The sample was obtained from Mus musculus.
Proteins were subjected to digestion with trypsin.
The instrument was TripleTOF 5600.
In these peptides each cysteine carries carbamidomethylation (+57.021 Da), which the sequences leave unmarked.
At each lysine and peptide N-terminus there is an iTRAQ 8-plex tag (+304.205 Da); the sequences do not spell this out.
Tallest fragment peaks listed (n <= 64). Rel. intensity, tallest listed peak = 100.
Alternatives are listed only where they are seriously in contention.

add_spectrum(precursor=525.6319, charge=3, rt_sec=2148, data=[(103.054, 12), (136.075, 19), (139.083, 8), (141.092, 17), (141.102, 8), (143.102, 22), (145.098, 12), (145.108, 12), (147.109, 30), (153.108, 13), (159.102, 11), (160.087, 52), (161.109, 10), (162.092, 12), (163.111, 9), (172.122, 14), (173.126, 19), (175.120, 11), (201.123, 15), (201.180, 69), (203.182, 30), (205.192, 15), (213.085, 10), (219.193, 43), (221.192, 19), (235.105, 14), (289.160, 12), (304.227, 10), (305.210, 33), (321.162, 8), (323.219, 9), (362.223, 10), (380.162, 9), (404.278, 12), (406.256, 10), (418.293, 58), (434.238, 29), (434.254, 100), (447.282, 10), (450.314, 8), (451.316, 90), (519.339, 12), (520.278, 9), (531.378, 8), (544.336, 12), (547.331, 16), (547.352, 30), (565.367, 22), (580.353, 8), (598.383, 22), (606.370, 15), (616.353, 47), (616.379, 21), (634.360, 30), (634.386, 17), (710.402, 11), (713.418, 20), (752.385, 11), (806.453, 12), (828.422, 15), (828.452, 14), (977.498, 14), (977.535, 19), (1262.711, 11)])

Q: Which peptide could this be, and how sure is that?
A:
1. ELSLDDFK | 0.99

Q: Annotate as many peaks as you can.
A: {"451.316": "y1", "598.383": "y2", "713.418": "y3", "828.452": "y4", "434.254": "b1", "547.331": "b2", "634.360": "b3", "977.498": "b6", "616.353": "b3-H2O", "406.256": "a1", "519.339": "a2", "606.370": "a3", "305.210": "tag ion"}

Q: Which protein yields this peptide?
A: Thioredoxin-dependent peroxide reductase, mitochondrial (Prdx3, P20108), residues 85 to 92 (shared; other genes: 1).

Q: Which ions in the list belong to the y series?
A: y1, y2, y3 and y4.

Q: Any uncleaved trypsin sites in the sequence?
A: There are none.